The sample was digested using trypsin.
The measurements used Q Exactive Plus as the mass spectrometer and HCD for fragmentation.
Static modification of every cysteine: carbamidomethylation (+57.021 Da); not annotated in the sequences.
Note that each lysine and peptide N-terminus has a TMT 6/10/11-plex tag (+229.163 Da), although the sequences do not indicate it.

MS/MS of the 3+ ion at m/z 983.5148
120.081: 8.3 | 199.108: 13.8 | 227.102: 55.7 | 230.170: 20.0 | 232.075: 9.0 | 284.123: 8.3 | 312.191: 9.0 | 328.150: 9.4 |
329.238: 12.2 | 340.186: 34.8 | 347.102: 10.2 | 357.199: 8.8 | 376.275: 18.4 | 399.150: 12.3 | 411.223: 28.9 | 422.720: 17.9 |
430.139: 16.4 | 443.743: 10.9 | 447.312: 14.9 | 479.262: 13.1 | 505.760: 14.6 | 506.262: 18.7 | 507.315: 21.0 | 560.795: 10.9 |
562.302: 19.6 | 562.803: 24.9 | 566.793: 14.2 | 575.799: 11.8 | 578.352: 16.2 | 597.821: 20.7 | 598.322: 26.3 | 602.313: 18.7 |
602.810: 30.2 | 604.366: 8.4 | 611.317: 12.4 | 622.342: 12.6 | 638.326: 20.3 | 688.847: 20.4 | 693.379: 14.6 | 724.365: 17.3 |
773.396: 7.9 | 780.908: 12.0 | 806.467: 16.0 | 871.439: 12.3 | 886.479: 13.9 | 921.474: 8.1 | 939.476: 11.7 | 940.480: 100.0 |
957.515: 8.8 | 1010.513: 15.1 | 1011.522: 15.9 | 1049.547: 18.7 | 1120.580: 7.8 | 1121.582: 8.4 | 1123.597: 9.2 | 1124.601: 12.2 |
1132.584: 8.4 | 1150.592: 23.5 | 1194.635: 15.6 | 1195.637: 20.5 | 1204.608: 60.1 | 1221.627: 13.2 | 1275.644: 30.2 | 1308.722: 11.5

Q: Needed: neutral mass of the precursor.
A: With 1.00728 as the proton mass, (m/z − 1.00728) × 3 = 2947.523 Da.

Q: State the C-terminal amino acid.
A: K = lysine.

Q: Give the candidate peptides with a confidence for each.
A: AHFQMIYTPEIALPEGDALDMK (very strong)

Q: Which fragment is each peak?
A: 376.28 (y1) | 507.32 (y2) | 622.34 (y3) | 806.47 (y5) | 1204.61 (y9) | 602.81 (y9^2) | 357.20 (b4^2) | 422.72 (b5^2) | 957.52 (b6) | 479.26 (b6^2) | 1120.58 (b7) | 560.80 (b7^2) | 1221.63 (b8) | 611.32 (b8^2) | 724.37 (b10^2) | 780.91 (b11^2) | 602.31 (b8-H2O^2) | 284.12 (internal PEG) | 328.15 (internal TPE) | 340.19 (internal PEI) | 399.15 (internal PEGD) | 411.22 (internal PEIA) | 120.08 (immonium F) | 230.17 (tag ion) | 1121.58 (b7 13C)

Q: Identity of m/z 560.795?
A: That's b7^2 at m/z 560.795, in other words the first 7 residues (AHFQMIY), charge 2+.

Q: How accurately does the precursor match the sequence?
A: Theoretical m/z = 983.5149, thus error = -0.1 ppm.